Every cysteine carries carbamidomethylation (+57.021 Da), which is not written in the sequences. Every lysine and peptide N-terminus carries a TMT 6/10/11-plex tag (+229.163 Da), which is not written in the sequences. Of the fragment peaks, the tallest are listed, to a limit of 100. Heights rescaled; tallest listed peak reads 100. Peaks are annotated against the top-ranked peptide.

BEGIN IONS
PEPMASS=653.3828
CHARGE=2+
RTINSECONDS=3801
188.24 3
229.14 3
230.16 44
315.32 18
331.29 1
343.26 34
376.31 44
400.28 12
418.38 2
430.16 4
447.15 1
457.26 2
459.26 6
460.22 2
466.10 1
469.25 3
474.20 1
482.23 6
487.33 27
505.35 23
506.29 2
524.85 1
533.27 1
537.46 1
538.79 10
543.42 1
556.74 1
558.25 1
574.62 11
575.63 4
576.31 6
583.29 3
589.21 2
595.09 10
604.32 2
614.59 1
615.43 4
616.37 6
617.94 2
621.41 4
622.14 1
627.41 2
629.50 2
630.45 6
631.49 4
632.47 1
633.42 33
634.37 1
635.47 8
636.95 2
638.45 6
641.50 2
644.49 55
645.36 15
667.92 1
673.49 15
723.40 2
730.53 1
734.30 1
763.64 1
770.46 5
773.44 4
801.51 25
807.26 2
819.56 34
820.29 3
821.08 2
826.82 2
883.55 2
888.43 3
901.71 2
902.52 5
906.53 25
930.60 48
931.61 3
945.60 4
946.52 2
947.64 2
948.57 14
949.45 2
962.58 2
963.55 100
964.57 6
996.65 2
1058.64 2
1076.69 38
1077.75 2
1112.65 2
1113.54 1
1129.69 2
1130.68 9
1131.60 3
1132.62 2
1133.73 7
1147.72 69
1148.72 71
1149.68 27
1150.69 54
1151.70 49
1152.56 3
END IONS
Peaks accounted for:
ion	m/z
a1	315.32
b1	343.26
y1	376.31
b2	400.28
a3	459.26
b3-H2O	469.25
y6 2+	482.23
b3	487.33
y2	505.35
y2 iso1	506.29
y3-H2O	615.43
y3-NH3	616.37
y3	633.42
y3 iso1	634.37
prec-H2O 2+	644.49
b4	673.49
a5	773.44
b5	801.51
y4	819.56
y5-H2O	888.43
a6	902.52
y5	906.53
b6	930.60
b6 iso1	931.61
y6-H2O	945.60
y6	963.55
y6 iso1	964.57
Plausible peptides:
#1 LGSWQEK (confidence 99%)
Elemental formula: C54[13C]8H98N12[15N]2O16 | Monoisotopic mass: 1304.7494 Da | Precursor mass error: +1.2 ppm | Explained intensity: 49% | From protein: Rho GTPase-activating protein 27 (ARHGAP27, Q6ZUM4) | Location: 636-642 | Protein's organism: Homo sapiens | Measured neutral mass: 1304.751 Da

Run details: Sample: Homo sapiens. The sample: run type: fraction series; strain: Jurkat; material: cells; health: T-cell acute lymphoblastic leukemia cell line; time: 4 hours; tmt channels: vehicle (DMSO) x3, ALV1 1 µM, ALV2 1 µM; fraction: 11. Proteins were proteolysed with trypsin. MS/MS on Orbitrap Fusion Lumos, fragmentation by CID. Fragment tolerance: 0.5 m/z.